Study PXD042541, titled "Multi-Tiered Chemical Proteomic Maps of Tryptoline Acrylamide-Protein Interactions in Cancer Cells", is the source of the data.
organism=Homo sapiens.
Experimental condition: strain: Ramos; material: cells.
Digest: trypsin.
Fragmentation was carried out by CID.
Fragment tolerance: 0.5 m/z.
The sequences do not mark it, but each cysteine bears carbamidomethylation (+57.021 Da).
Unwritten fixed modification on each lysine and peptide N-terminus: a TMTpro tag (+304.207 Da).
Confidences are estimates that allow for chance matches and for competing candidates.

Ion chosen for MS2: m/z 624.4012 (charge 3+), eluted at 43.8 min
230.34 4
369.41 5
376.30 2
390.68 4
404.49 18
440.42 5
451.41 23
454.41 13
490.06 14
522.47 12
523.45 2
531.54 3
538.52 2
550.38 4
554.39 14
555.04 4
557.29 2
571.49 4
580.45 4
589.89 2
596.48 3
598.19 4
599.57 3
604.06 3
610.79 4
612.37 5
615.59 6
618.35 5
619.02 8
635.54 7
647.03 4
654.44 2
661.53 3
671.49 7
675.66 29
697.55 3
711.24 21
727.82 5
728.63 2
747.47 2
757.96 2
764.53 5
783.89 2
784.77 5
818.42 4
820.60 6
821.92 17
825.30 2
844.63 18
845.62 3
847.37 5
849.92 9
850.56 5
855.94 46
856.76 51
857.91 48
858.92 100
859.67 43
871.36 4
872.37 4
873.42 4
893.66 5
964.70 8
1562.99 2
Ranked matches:
1. KAVAEELAK (confident, 99%)
Modified residues: only the fixed ones; Cleavages seen: 7 of 8; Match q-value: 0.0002; From protein: FAST kinase domain-containing protein 4 (TBRG4, Q969Z0); Position in protein: 623-631; Species: Homo sapiens; Neutral mass: 1870.182 Da; Residues whose order the peaks leave open: A2-V3
Assigned peaks: 369.41 b1(2+), 451.41 y1, 454.41 b3(2+), 490.06 b4(2+), 522.47 y2, 554.39 b5(2+), 619.02 b6(2+), 635.54 y3, 675.66 b7(2+), 711.24 b8(2+), 764.53 y4, 893.66 y5, 964.70 y6